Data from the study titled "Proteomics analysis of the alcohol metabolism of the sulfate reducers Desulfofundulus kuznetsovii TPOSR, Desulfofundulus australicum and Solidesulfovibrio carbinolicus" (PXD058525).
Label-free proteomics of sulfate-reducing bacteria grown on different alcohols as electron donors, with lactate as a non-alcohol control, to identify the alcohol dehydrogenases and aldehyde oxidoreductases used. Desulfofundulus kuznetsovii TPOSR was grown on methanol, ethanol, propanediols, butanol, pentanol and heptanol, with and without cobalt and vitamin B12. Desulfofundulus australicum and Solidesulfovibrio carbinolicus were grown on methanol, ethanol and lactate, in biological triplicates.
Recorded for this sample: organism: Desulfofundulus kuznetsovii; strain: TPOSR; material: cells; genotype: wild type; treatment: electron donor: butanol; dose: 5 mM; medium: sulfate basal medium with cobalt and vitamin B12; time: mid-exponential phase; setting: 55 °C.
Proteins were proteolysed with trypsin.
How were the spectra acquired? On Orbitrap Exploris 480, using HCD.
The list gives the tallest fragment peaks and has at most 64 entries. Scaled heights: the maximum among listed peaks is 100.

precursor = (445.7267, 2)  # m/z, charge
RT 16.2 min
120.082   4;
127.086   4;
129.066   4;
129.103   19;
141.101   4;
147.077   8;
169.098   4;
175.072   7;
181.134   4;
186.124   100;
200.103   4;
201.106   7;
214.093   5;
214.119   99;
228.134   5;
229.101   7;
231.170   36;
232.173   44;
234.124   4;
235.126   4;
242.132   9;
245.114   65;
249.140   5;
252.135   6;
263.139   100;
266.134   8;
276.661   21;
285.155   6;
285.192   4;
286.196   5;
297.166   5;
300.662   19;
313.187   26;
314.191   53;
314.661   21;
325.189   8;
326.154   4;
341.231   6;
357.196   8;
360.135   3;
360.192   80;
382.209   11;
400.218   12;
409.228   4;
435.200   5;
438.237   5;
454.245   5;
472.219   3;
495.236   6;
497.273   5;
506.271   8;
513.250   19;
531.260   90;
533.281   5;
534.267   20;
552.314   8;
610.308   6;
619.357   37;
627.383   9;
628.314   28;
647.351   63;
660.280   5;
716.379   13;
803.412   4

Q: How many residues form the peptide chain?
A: 8 residues in total.

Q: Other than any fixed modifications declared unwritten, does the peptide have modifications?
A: No, nothing to report.

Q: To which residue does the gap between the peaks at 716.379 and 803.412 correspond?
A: gap=87.033; residue=serine (S); residue mass=87.032

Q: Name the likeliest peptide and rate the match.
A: {"SSKPMPPF": "strong"}

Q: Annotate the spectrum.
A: 120.082: imm. F | 147.077: a2 | 175.072: b2 | 263.139: y2 | 266.134: b5²⁺ | 285.155: b3-H2O | 313.187: internal-SKP | 314.661: b6²⁺ | 326.154: internal-PMP | 357.196: internal-KPM | 360.192: y3 | 382.209: b4-H2O | 400.218: b4 | 513.250: b5-H2O | 531.260: b5 | 610.308: b6-H2O | 628.314: b6 | 716.379: y6 | 803.412: y7

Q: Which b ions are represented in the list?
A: b2, b4, b5 and b6.